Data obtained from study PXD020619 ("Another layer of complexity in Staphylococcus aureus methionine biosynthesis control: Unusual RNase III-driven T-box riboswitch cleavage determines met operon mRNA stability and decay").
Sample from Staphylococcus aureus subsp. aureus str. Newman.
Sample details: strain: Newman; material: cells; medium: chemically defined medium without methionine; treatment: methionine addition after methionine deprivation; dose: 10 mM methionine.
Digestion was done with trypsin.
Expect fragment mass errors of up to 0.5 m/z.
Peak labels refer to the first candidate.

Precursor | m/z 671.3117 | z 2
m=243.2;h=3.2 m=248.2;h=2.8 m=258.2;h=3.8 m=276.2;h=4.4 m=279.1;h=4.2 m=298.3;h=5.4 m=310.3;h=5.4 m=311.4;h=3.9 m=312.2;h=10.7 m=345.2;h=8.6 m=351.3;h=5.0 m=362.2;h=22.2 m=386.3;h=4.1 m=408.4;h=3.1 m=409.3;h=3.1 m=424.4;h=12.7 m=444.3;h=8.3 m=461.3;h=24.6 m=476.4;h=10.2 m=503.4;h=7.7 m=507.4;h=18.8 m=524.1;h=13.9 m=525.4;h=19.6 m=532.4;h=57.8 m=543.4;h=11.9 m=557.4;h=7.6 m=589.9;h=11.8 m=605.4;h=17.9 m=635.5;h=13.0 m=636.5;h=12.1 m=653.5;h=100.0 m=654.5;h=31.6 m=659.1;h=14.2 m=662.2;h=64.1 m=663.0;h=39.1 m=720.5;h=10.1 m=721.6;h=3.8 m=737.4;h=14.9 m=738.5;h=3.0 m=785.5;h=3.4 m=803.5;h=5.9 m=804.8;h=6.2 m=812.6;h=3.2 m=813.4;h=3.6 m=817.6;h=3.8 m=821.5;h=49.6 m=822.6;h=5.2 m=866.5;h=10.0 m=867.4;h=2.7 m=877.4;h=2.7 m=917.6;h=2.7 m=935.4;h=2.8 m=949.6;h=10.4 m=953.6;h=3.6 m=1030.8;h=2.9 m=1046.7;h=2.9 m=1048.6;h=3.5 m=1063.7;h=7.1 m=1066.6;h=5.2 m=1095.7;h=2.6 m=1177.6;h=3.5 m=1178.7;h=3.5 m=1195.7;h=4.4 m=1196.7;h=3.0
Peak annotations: 258.2 [y2-H2O]; 276.2 [y2]; 279.1 [b2]; 476.4 [y4]; 503.4 [b4-H2O]; 532.4 [y9^2+]; 589.9 [y10^2+]; 605.4 [y5]; 662.2 [p-H2O^2+]; 720.5 [y6]; 721.6 [y6 13C]; 737.4 [b6]; 738.5 [b6 13C]; 803.5 [y7-H2O]; 821.5 [y7]; 822.6 [y7 13C]; 866.5 [b7]; 867.4 [b7 13C]; 949.6 [y8]; 953.6 [b8]; 1048.6 [b9-H2O]; 1063.7 [y9]; 1066.6 [b9]; 1177.6 [b10-H2O]; 1195.7 [b10]; 1196.7 [b10 13C]
Proposed peptides:
  YDNKTDESIEK (confident)
Modified residues: none
Formula: C56H88N14O24
Calculated monoisotopic mass: 1340.6096 Da
Error: -0.6 ppm
Cleavages seen: 10 of 10
Protein match: Uncharacterized protein (NWMN_1645, A0A0H3K8U0)
Location: 96-106
Species: Staphylococcus aureus
Measured neutral mass: 1340.609 Da
Order not fixed by the main ion series: none